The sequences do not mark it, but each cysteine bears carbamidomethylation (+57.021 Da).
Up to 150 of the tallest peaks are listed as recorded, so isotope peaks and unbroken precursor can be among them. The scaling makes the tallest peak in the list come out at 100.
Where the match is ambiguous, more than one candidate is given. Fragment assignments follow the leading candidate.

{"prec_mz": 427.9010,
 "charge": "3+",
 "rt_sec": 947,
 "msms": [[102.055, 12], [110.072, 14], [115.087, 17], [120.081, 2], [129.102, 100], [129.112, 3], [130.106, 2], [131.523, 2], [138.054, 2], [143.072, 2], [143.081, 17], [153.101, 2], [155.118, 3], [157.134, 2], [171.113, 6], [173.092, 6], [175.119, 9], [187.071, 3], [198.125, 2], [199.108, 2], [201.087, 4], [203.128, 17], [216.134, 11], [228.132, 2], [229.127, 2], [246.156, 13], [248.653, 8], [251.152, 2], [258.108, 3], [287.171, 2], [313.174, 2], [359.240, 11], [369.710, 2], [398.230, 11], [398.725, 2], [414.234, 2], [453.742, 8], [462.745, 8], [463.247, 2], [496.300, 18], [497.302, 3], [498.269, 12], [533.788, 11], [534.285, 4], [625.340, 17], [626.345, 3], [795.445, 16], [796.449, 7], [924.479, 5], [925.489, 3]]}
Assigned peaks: imm E at 102.055, imm H at 110.072, internal AA-CO at 115.087, imm R at 129.112, internal AA at 143.081, internal GL at 171.113, internal AE-CO at 173.092, y1 at 175.119, internal EG at 187.071, b2-H2O at 198.125, b2-NH3 at 199.108, internal AE at 201.087, b2 at 216.134, y2-NH3 at 229.127, y2 at 246.156, y4^2 at 248.653, internal HL at 251.152, internal AEG at 258.108, b3 at 287.171, y5^2 at 313.174, y3 at 359.240, y6^2 at 369.710, y7^2 at 398.230, y8-H2O^2 at 453.742, y8^2 at 462.745, y8^2 iso1 at 463.247, y4 at 496.300, y4 iso1 at 497.302, y9^2 at 498.269, y10^2 at 533.788, y10^2 iso1 at 534.285, y5 at 625.340, y5 iso1 at 626.345, y7 at 795.445, y7 iso1 at 796.449, y8 at 924.479, y8 iso1 at 925.489
Putative peptide: SKAAEGLEHLAR
Reliability: 99%
Modifications: none | Precursor mass error: -2.0 ppm | Intensity explained: 67% | Bonds covered: 10 of 11 | Protein: Pilus assembly ATPase CpaE (cpaE, A0A0H3CAK9) | Residues: 483-494 | Order not fixed by the main ion series: S1-K2

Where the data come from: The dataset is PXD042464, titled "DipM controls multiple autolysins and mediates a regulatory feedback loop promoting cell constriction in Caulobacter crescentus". The analysed material came from Caulobacter vibrioides. Experimental condition: strain: NA1000 derivative; material: cells; extract: anti-FLAG co-immunoprecipitation after formaldehyde crosslinking. Digestion of the proteins employed trypsin. Instrument = Q Exactive Plus; fragmentation = HCD.